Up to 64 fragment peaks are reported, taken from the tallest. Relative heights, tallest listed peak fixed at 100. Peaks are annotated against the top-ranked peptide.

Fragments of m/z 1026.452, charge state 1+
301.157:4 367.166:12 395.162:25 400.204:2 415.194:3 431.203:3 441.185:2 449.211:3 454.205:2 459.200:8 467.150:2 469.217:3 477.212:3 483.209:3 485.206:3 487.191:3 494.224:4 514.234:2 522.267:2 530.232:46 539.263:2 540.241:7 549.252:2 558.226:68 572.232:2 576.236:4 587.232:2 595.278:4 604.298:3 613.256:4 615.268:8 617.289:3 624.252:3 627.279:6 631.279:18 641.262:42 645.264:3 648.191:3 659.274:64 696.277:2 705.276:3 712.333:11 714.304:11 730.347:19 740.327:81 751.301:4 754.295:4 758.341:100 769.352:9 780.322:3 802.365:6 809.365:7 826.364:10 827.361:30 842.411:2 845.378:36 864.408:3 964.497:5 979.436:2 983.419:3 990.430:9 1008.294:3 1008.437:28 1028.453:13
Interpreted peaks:
m/z 758.341: b7
m/z 740.327: b7-H2O
m/z 558.226: b5
m/z 659.274: b6
m/z 530.232: a5
m/z 641.262: b6-H2O
m/z 845.378: b8
m/z 827.361: b8-H2O
m/z 1008.437: precursor-H2O
m/z 395.162: b4
m/z 730.347: a7
m/z 631.279: a6
m/z 367.166: a4
m/z 826.364: y7
m/z 769.352: y6
m/z 459.200: int(GHYT)
m/z 469.217: y4
m/z 487.191: int(EGHY)
Leading candidate: AEGHYTVSY
Reliability: firm
Could also be: none
Calculated mass: 1025.4454 Da | Explained intensity: 76% | Bonds covered: 7 of 8 | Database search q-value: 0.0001 | Neutral mass: 1025.445 Da | Residues the ladder does not order: A1-E2

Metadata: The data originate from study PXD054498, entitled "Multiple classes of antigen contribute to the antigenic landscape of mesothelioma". The sample material stems from Homo sapiens. Conditions of this sample: material: pleural effusion cells; clinical group: epithelioid malignant pleural mesothelioma; extract: HLA class I peptides (W6/32 immunoprecipitation). Take into account that no protease digestion was applied to these peptides. The mass spectrometer was Bruker Daltonics timsTOF series.